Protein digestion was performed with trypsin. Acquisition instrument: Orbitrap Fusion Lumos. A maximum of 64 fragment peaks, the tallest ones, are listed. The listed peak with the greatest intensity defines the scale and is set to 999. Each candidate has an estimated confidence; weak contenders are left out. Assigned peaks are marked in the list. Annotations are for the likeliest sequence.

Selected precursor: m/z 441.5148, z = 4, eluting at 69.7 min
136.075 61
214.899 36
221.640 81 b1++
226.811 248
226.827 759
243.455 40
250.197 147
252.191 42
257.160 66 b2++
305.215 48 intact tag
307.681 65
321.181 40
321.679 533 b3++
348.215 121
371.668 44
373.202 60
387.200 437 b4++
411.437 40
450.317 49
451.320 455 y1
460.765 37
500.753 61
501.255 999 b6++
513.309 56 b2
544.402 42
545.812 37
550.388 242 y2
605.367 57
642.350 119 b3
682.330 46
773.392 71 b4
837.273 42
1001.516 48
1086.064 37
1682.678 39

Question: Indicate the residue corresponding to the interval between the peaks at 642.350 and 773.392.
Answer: Difference 131.042, in line with methionine (M) (residue mass 131.040).

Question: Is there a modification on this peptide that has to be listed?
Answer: Yes, it has a TMTpro tag on the N-terminus and a TMTpro tag on K10.

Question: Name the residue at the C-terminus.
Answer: Lysine, written K.

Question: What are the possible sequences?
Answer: (+304.21)-HAEMLDVIVK(+304.21) (99%)

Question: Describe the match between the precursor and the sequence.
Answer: m/z (calc) = 441.5150; error = -0.4 ppm.

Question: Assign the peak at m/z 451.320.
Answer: m/z 451.320 is due to y1, that is, the last residue (K), charge 1+.